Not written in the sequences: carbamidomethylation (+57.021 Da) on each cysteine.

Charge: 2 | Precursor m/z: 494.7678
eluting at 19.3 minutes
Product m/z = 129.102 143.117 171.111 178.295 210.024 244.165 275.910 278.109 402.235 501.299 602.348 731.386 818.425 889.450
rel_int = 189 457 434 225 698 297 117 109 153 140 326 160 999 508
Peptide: VASETVSAPK
Estimated probability: 0.99
Alternative assignments: n/a
Modifications: none
Theoretical neutral mass: 987.5237 Da
Precursor mass error: -2.7 ppm
Matched intensity: 76%
Bond coverage: 7 of 9
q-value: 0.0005
Order taken from the database: S7-A8, P9-K10
Labelled peaks: 818.43 (y8); 889.45 (y9); 143.12 (a2); 171.11 (b2); 602.35 (y6); 244.17 (y2); 129.10 (y1-H2O); 731.39 (y7); 402.24 (y4); 501.30 (y5)

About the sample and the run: For digestion, trypsin was used. Note that the data were acquired on LTQ Orbitrap Elite with HCD fragmentation.